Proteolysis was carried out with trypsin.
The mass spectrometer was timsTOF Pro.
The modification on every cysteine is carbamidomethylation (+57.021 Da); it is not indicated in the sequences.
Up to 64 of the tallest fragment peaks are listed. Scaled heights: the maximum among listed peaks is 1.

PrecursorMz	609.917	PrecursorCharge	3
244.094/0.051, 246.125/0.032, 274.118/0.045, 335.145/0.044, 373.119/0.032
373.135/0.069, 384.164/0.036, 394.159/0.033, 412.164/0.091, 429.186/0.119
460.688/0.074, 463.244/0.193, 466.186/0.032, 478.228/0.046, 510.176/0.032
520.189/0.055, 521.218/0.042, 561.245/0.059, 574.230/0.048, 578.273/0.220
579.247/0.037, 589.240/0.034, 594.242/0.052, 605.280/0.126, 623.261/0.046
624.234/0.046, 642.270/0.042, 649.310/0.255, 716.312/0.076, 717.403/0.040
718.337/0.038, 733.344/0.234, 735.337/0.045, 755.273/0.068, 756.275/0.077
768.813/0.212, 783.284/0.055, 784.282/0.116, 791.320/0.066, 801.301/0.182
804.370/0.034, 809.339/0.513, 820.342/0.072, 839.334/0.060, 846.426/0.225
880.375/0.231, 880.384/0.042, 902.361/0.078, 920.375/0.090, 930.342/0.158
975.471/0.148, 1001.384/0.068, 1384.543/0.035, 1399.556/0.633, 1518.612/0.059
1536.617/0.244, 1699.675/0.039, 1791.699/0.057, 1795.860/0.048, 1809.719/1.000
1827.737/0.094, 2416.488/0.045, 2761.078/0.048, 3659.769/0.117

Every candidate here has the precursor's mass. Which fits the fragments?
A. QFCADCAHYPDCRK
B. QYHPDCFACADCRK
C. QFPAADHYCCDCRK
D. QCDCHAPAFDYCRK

Choice B (QYHPDCFACADCRK). b and y ion matches: 3 for A, 12 for B, 4 for C and 2 for D.

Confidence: 99%
Assignments: 274.118 (b2-H2O) | 373.119 (int. PDC) | 412.164 (b3-NH3) | 429.186 (b3) | 463.244 (y3) | 510.176 (int. HPDC) | 520.189 (int. PDCF) | 561.245 (y4-NH3) | 578.273 (y4) | 594.242 (y9++) | 623.261 (b5-H2O) | 624.234 (b5-NH3) | 649.310 (y5) | 768.813 (y12++) | 783.284 (b6-H2O) | 791.320 (y6-H2O) | 801.301 (b6) | 809.339 (y6) | 880.375 (y7) | 1001.384 (b8-H2O) | 1399.556 (y11) | 1518.612 (y12-H2O) | 1536.617 (y12) | 1699.675 (y13) | 1827.737 (p)
Another precursor seems to contribute: DQEIQQMNGR (2+, m/z 609.78): 244.094 (b2) | 373.135 (b3) | 605.280 (y5) | 733.344 (y6) | 846.426 (y7) | 975.471 (y8)